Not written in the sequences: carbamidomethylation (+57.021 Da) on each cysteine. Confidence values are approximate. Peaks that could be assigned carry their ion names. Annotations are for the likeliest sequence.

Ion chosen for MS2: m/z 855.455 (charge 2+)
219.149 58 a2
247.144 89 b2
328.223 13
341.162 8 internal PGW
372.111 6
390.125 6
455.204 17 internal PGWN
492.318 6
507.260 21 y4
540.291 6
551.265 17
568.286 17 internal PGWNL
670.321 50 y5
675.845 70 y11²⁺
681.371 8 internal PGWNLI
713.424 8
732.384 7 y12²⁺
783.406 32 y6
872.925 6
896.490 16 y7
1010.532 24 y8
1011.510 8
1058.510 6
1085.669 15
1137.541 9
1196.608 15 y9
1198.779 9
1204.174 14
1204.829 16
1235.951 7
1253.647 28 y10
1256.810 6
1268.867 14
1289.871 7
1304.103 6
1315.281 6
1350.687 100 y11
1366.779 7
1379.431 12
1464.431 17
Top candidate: VFLPGWNLIYTMQK
Confidence: 99%
Calculated mass: 1708.9011 Da; Observed mass: 1708.895 Da

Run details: The sample derives from Homo sapiens. Sample conditions: material: cell lysate tryptic digest; method: 1D RP UHPLC-MS/MS, 90 min gradient. Fragmentation technique: HCD.